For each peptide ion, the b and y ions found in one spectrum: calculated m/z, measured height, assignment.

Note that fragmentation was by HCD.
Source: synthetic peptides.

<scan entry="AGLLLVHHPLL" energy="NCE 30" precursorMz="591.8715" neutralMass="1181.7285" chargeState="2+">
<x>129.07 132.10 242.15 245.19 342.24 355.23 358.22 414.76 421.26 468.32 469.78 471.30 479.30 526.32 527.84 556.35 567.39 616.36 704.45 715.42 828.51 841.50 941.59</x>
<abundance>50 20 999 70 480 529 30 110 40 230 120 320 250 390 140 190 90 390 150 509 649 480 270</abundance>
<ann>"b2" "y1" "b3" "y2" "y3" "b4" "y6²⁺" "y7²⁺" "b8²⁺" "b5" "b9²⁺" "y8²⁺" "y4" "b10²⁺" "y9²⁺" "y10²⁺" "b6" "y5" "b7" "y6" "y7" "b8" "y8"</ann>
</scan>

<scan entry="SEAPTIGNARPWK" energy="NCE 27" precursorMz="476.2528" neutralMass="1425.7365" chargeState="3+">
<x>147.11 217.08 288.12 414.73 430.24 471.27 521.79 570.32 586.35 605.84 657.38 670.36 771.43 828.45 941.53 1042.58</x>
<abundance>20 500 110 40 30 80 150 999 20 689 20 20 30 170 80 60</abundance>
<ann>"y1" "b2" "b3" "y7²⁺" "y3" "y8²⁺" "y9²⁺" "y10²⁺" "y4" "y11²⁺" "y5" "y12²⁺" "y6" "y7" "y8" "y9"</ann>
</scan>

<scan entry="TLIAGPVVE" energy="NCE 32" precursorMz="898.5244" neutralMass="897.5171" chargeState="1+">
<x>215.14 247.13 328.22 399.26 443.25 456.28 500.27 553.33 571.31 652.40 684.39 751.47</x>
<abundance>529 579 360 150 999 130 380 60 160 190 70 110</abundance>
<ann>"b2" "y2" "b3" "b4" "y4" "b5" "y5" "b6" "y6" "b7" "y7" "b8"</ann>
</scan>

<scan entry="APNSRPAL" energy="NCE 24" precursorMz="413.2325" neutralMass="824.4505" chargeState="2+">
<x>132.10 169.10 300.19 312.17 329.19 347.69 377.71 456.29 526.27 543.32 657.37 694.36 754.42</x>
<abundance>10 80 30 20 20 40 999 20 40 80 310 20 50</abundance>
<ann>"y1" "b2" "y3" "b6²⁺" "y6²⁺" "b7²⁺" "y7²⁺" "y4" "b5" "y5" "y6" "b7" "y7"</ann>
</scan>

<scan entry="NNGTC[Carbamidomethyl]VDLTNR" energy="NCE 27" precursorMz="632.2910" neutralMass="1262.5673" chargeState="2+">
<x>175.12 229.09 286.11 289.16 387.16 390.21 439.21 489.74 503.29 575.27 618.32 717.39 877.42 978.47 1035.49</x>
<abundance>110 579 130 120 140 470 80 60 260 90 999 460 739 400 809</abundance>
<ann>"y1" "b2" "b3" "y2" "b4" "y3" "y7²⁺" "y8²⁺" "y4" "y10²⁺" "y5" "y6" "y7" "y8" "y9"</ann>
</scan>

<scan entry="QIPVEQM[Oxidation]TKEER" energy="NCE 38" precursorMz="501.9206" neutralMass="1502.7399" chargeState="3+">
<x>175.12 242.15 304.16 331.68 405.19 433.20 469.22 533.75 561.30 583.28 600.80 631.81 662.35 688.35 809.38 937.44 1066.48 1165.55</x>
<abundance>764 294 999 59 118 558 147 500 441 470 206 558 646 29 264 206 411 118</abundance>
<ann>"y1" "b2" "y2" "y5²⁺" "y6²⁺" "y3" "y7²⁺" "y8²⁺" "y4" "y9²⁺" "b10²⁺" "y10²⁺" "y5" "y11²⁺" "y6" "y7" "y8" "y9"</ann>
</scan>

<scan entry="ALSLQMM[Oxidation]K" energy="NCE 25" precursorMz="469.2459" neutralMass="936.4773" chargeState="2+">
<x>147.11 185.13 272.16 294.15 333.67 377.19 425.19 433.73 553.25 666.33 753.36 866.45</x>
<abundance>40 340 70 50 10 70 90 70 160 130 999 20</abundance>
<ann>"y1" "b2" "b3" "y2" "y5²⁺" "y6²⁺" "y3" "y7²⁺" "y4" "y5" "y6" "y7"</ann>
</scan>

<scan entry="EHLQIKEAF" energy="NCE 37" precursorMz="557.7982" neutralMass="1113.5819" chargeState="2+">
<x>166.09 237.12 267.11 311.17 366.17 375.22 380.19 439.74 475.26 493.28 494.26 508.25 607.34 621.34 735.40 749.43 848.49 878.47 949.51</x>
<abundance>523 197 999 46 12 70 418 35 23 105 290 314 93 163 46 23 70 23 12</abundance>
<ann>"y1" "y2" "b2" "b5²⁺" "y3" "b6²⁺" "b3" "b7²⁺" "b8²⁺" "y8²⁺" "y4" "b4" "y5" "b5" "y6" "b6" "y7" "b7" "b8"</ann>
</scan>

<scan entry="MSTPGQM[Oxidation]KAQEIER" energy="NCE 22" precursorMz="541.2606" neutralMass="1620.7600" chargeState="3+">
<x>219.08 320.13 574.79 603.30 651.83 674.35 702.35 745.87</x>
<abundance>76 45 15 61 999 15 303 394</abundance>
<ann>"b2" "b3" "y9²⁺" "y10²⁺" "y11²⁺" "y5" "y12²⁺" "y13²⁺"</ann>
</scan>